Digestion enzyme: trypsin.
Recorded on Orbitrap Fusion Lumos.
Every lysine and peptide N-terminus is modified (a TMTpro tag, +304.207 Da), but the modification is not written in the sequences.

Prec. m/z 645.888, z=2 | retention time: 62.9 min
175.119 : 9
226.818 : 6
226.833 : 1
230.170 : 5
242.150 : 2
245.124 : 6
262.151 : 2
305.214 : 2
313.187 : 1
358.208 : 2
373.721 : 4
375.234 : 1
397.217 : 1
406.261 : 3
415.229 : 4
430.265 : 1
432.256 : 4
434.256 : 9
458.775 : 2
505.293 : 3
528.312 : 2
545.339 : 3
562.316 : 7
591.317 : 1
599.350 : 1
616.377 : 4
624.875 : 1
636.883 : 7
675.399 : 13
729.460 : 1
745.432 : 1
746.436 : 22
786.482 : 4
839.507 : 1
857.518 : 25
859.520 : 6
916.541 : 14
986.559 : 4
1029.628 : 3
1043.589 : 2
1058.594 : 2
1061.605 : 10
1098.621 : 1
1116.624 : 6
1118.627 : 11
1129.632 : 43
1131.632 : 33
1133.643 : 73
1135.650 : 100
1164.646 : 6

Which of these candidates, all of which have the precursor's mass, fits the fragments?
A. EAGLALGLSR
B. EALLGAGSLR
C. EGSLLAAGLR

A, i.e. EAGLALGLSR.

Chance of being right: 0.99
Labelled peaks: 175.12 y1, 262.15 y2, 375.23 y3, 432.26 y4, 545.34 y5, 616.38 y6, 729.46 y7, 786.48 y8, 857.52 y9, 434.26 b1, 505.29 b2, 562.32 b3, 675.40 b4, 746.44 b5, 859.52 b6, 916.54 b7, 1029.63 b8, 245.12 y2-NH3, 358.21 y3-NH3, 415.23 y4-NH3, 528.31 y5-NH3, 599.35 y6-NH3, 839.51 y9-H2O, 406.26 a1, 636.88 p-H2O 2+, 242.15 AGL internal, 313.19 AGLA internal, 305.21 whole tag